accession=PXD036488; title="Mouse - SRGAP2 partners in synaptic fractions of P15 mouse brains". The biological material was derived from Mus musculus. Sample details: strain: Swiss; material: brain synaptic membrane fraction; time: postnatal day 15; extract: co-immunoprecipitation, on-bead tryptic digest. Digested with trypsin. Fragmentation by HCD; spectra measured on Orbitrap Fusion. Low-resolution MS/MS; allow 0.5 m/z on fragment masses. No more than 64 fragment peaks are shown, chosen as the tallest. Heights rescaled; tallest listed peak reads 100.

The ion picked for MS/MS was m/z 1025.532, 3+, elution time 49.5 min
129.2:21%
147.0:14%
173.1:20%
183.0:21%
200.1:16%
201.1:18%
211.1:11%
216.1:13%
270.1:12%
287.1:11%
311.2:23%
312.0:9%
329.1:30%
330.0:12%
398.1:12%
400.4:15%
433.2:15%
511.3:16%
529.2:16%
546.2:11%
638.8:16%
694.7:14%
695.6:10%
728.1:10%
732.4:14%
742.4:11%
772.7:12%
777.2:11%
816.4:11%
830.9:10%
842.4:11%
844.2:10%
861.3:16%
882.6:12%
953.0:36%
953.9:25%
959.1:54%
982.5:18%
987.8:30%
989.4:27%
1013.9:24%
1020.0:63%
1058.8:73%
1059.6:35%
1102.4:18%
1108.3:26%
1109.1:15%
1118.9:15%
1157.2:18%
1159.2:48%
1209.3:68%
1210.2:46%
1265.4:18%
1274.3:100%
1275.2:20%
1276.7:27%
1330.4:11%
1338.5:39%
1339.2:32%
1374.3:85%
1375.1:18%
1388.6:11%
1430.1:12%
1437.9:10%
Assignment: LSQAEETTVAQAKETVLSQAKEGELSQAK [firm]
Formula: C129H220N36O50 | Calculated monoisotopic mass: 3073.5779 Da | Taxon: Mus musculus | Observed mass: 3073.574 Da | Residues whose order the peaks leave open: Q3-A4, A10-Q11, A12-V16, L17-A20, G23-E24, S26-A28
Annotated peaks: 147.0 y1, 433.2 y4, 546.2 y5, 732.4 y7, 861.3 y8, 989.4 y9, 1388.6 y13, 694.7 y13(2+), 959.1 y18(2+), 1058.8 y20(2+), 1108.3 y21(2+), 772.7 y22(3+), 1209.3 y23(2+), 1338.5 y25(2+), 1437.9 y27(2+), 987.8 y28(3+), 529.2 b5 or y5-NH3, 844.2 y8-NH3 or b16(2+)